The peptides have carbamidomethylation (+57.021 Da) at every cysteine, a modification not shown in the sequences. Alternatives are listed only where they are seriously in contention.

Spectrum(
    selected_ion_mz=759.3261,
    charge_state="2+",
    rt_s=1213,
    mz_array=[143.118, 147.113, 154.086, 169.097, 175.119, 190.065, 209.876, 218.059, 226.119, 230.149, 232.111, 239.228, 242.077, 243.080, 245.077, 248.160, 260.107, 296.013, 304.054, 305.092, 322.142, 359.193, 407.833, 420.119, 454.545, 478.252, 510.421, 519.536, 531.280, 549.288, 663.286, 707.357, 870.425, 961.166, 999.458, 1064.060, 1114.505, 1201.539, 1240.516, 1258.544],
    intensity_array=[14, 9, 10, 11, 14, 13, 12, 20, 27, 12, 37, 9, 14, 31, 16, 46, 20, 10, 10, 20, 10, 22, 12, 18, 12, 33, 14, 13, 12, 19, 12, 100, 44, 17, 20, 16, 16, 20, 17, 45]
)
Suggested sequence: VCGSDEYGTATETK, confident
PTMs: only the fixed ones
Precursor error: +1.6 ppm
Protein match: methionine--tRNA ligase (MMYC01_204748, A0A175W5W1)
Protein positions: 59-72
Organism: Madurella mycetomatis
Neutral mass: 1516.638 Da
Order taken from the database: V1-C2, G3-D5, G8-T9, T11-E12
Peak identities: 147.113 (y1) | 248.160 (y2) | 478.252 (y4) | 549.288 (y5) | 707.357 (y7) | 870.425 (y8) | 999.458 (y9) | 1258.544 (y12) | 260.107 (b2) | 230.149 (y2-H2O) | 359.193 (y3-H2O) | 531.280 (y5-H2O) | 232.111 (a2) | 190.065 (internal CG-CO) | 218.059 (internal CG) | 245.077 (internal DE) | 305.092 (internal CGS) | 322.142 (internal YGT) | 420.119 (internal CGSD)

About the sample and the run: This sample is of Madurella mycetomatis origin. Sample details: strain: MM55; material: mycelia; treatment: iron limitation; time: 7 days; medium: iron-deplete yeast nitrogen base with glucose and glutamine, pH 6.5; extract: SDS lysate, FASP tryptic digest. Proteins were subjected to digestion with trypsin. The spectra come from Q Exactive, and fragmentation was by HCD.